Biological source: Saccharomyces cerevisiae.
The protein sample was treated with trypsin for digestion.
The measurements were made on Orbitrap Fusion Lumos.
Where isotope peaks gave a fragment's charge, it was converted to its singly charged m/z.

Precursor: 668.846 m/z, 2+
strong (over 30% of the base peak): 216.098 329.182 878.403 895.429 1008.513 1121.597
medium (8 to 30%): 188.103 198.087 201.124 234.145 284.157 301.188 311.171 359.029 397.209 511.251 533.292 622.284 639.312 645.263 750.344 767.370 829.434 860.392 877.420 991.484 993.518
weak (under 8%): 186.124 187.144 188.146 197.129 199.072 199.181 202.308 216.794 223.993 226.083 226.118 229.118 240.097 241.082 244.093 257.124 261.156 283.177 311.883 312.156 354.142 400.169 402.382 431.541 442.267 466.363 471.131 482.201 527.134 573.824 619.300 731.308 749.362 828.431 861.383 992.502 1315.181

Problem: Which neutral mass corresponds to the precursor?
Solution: The calculation (m/z − 1.00728) × 2 returns 1335.677 Da.

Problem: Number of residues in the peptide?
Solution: 11 amino acid residues.

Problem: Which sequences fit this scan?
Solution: NTLLQQQNYSK
Reliability: 99%
Alternative assignments: none close

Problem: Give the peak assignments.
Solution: 234.145 (y2) | 397.209 (y3) | 511.251 (y4) | 639.312 (y5) | 767.370 (y6) | 895.429 (y7) | 1008.513 (y8) | 1121.597 (y9) | 216.098 (b2) | 329.182 (b3) | 442.267 (b4) | 622.284 (y5-NH3) | 749.362 (y6-H2O) | 750.344 (y6-NH3) | 877.420 (y7-H2O) | 878.403 (y7-NH3) | 991.484 (y8-NH3) | 198.087 (b2-H2O) | 199.072 (b2-NH3) | 311.171 (b3-H2O) | 312.156 (b3-NH3) | 188.103 (a2) | 301.188 (a3) | 257.124 (internal QQ)

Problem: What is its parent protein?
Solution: SWI/SNF chromatin-remodeling complex subunit SWI1 (SWI1, P09547), residues 1221 to 1231.

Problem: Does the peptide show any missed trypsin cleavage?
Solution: Missed cleavages: none.

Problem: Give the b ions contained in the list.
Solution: b2, b3 and b4.

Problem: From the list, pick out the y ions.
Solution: y2, y3, y4, y5, y6, y7, y8 and y9.